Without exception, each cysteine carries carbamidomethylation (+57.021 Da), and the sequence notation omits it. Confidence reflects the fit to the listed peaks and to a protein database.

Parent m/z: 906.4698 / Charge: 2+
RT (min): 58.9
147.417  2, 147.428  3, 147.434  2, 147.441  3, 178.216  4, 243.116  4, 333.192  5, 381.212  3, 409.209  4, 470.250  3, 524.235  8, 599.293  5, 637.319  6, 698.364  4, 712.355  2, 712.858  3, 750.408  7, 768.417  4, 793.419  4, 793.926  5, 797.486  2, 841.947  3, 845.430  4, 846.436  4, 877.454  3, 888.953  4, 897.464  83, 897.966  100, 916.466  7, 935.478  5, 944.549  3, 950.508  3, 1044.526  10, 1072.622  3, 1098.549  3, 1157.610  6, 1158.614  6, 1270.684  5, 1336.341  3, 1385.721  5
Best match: EPSIDLLQAFVEHWK (prob. 99%)
Formula: C85H126N20O24
Monoisotopic mass: 1810.9254 Da
Precursor mass error: -0.2 ppm
Explained intensity: 83%
Bond coverage: 12 of 14
Observed mass: 1810.925 Da
Stretches of unproven order: S3-I4, W14-K15
Annotated peaks: 333.19: y2 +WK, 470.25: y3 +H, 599.29: y4 +E, 698.36: y5 +V, 845.43: y6 +F, 916.47: y7 +A, 1044.53: y8 +Q, 1157.61: y9 +L, 1270.68: y10 +L, 1385.72: y11 +D, 793.42: y13++ +SI, 841.95: y14++ +P, 768.42: b7, 409.21: b4-H2O, 524.24: b5-H2O, 637.32: b6-H2O, 750.41: b7-H2O, 897.46: precursor-H2O++, 793.93: y13++ isotope, 897.97: precursor-H2O++ isotope, 1158.61: y9 isotope

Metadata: Conditions of this sample: run type: standard. Tandem mass spectra were obtained by HCD. The sample consists of synthetic peptides.